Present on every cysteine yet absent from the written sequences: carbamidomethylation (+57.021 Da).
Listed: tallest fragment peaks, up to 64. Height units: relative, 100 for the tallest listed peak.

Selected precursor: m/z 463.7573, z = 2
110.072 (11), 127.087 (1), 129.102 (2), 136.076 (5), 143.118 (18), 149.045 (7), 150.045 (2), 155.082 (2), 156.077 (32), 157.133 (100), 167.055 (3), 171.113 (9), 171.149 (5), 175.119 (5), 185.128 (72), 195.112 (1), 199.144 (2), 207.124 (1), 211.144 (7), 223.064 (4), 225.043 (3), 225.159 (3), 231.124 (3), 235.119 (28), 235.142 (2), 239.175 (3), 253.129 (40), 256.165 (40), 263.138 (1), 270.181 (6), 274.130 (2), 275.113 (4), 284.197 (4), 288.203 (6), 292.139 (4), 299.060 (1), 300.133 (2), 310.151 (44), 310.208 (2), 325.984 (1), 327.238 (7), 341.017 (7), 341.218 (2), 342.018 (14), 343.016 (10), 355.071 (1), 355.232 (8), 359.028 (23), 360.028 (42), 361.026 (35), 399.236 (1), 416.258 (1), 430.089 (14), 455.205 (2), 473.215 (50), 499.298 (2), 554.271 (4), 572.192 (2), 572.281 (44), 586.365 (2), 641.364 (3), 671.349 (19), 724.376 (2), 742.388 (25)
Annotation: 110.072 = imm(H), 127.087 = GP-28 internal, 136.076 = imm(Y), 143.118 = AV-28 internal, 155.082 = GP internal, 156.077 = y1, 157.133 = a2, 171.113 = AV internal, 171.149 = VV-28 internal, 185.128 = b2, 199.144 = VV internal, 235.119 = y2-18, 235.142 = VY-28 internal, 253.129 = y2, 256.165 = b3, 263.138 = VY internal, 270.181 = AVV internal, 284.197 = LAV internal, 292.139 = y3-18, 310.151 = y3, 327.238 = a4, 355.232 = b4, 455.205 = y4-18, 473.215 = y4, 572.281 = y5, 671.349 = y6, 742.388 = y7
Interpretation: ALAVVYGPH
Conf.: 0.99
Lower-ranked matches: none in contention
Formula: C44H67N11O11 | Theoretical neutral mass: 925.5022 Da | Error: -2.3 ppm | Share of listed intensity explained: 72% | Cleavages seen: 7 of 8 | Protein match: Exosome complex component RRP41 (EXOSC4, Q9NPD3) | Location: 48-56 | Order not shown by the fragments: A1-L2

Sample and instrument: organism=Homo sapiens. The fragmentation method was HCD.